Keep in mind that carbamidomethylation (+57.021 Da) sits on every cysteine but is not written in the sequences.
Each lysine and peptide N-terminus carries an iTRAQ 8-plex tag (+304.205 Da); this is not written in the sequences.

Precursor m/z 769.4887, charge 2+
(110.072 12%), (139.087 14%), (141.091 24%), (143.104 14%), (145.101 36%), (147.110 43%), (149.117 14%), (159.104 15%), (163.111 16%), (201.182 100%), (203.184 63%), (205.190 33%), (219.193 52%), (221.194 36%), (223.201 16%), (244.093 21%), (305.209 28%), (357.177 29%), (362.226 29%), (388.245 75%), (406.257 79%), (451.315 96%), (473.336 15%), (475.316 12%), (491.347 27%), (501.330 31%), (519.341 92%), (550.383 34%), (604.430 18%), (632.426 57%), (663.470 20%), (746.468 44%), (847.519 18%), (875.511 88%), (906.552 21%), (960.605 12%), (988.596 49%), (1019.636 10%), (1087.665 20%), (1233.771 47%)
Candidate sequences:
  TLINELVK | 99%
Formula: C56[13C]14H124N16[15N]2O19 | Calculated monoisotopic mass: 1536.9701 Da | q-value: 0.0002 | Neutral mass: 1536.963 Da | Order taken from the database: none
Peaks accounted for:
| m/z | ion |
|---|---|
| 451.315 | y1 |
| 550.383 | y2 |
| 663.470 | y3 |
| 906.552 | y5 |
| 1019.636 | y6 |
| 406.257 | b1 |
| 519.341 | b2 |
| 632.426 | b3 |
| 746.468 | b4 |
| 875.511 | b5 |
| 988.596 | b6 |
| 1087.665 | b7 |
| 388.245 | y4-NH3++ |
| 501.330 | b2-H2O |
| 491.347 | a2 |
| 604.430 | a3 |
| 847.519 | a5 |
| 960.605 | a6 |
| 244.093 | internal NE |
| 357.177 | internal INE |
| 305.209 | tag ion |

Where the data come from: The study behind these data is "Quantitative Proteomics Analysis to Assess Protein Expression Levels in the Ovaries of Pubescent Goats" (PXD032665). The sample originates from Capra hircus. The sample: strain: Anhui white goat; material: ovary; itraq mix: prepubertal and pubertal ovaries. Peptides were generated by digestion with trypsin. The instrument in this experiment was Q Exactive HF.